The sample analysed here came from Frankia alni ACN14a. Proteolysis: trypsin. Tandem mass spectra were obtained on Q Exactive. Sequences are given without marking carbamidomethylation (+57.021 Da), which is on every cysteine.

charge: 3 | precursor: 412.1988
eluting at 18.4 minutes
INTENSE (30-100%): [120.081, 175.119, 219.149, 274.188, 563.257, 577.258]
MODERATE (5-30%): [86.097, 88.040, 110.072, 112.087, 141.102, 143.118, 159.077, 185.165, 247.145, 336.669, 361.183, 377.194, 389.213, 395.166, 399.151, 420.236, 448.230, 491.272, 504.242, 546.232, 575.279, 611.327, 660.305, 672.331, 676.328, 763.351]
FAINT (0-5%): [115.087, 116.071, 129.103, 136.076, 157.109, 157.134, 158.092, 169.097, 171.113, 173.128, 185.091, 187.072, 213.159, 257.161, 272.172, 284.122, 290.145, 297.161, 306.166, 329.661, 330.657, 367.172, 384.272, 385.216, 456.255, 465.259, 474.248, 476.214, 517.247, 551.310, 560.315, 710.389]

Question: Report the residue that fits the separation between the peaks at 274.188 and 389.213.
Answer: A gap of 115.025 fits aspartate (D), residue mass 115.027.

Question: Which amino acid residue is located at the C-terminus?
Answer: Arginine (R)

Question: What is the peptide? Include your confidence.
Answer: RYGADPADDVR
P(correct): 99%

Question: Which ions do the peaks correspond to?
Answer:
* 175.119 = y1
* 274.188 = y2
* 389.213 = y3
* 504.242 = y4
* 575.279 = y5
* 672.331 = y6
* 336.669 = y6^2
* 377.194 = b3
* 448.230 = b4
* 563.257 = b5
* 660.305 = b6
* 330.657 = b6^2
* 157.109 = y1-H2O
* 158.092 = y1-NH3
* 257.161 = y2-NH3
* 546.232 = b5-NH3
* 420.236 = a4
* 141.102 = int PA-CO
* 159.077 = int AD-CO
* 169.097 = int PA
* 187.072 = int AD
* 284.122 = int ADP
* 399.151 = int DPAD
* 88.040 = immonium D
* 112.087 = immonium R-NH3
* 136.076 = immonium Y

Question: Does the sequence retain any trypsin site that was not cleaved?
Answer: 1, C-terminal to R1.

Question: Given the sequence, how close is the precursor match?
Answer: Since the calculated m/z is 412.1985, the error works out to +0.6 ppm.